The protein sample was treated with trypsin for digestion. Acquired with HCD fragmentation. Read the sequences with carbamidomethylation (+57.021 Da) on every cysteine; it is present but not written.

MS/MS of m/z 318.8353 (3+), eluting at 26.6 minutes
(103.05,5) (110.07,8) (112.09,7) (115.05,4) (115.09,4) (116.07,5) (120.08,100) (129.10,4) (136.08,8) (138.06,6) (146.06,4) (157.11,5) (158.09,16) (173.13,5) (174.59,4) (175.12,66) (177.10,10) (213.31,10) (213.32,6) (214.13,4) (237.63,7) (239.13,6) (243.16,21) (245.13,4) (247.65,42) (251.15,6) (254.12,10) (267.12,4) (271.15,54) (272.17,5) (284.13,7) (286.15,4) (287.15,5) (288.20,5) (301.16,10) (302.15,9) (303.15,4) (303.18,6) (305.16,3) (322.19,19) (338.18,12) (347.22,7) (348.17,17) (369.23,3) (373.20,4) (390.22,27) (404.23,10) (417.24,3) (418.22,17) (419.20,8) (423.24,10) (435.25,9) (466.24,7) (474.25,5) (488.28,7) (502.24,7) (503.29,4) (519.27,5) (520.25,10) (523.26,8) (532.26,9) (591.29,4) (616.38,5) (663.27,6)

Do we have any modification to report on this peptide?
Modifications to report: none.

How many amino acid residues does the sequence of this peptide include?
8 residues in total.

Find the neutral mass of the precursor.
First m/z − 1.00728, then × 3: 953.484 Da.

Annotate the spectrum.
175.12 (y1 +R) | 322.19 (y2 +F) | 423.24 (y3 +T) | 214.13 (b2 +RG) | 271.15 (b3 +G) | 418.22 (b4 +F) | 532.26 (b5 +N) | 157.11 (y1-H2O) | 158.09 (y1-NH3) | 305.16 (y2-NH3) | 519.27 (y4-H2O) | 520.25 (y4-NH3) | 254.12 (b3-NH3) | 243.16 (a3) | 390.22 (a4) | 115.05 (int. GG) | 112.09 (imm. R-NH3) | 120.08 (imm. F)

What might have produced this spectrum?
- RGGFNTFR, probability 99%

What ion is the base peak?
m/z 120.08 is assigned as imm. F, that is, the immonium ion of phenylalanine.

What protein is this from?
Probable ATP-dependent RNA helicase DDX5 (DDX5, P17844, Homo sapiens), residues 502 to 509.

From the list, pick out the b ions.
b2, b3, b4 and b5.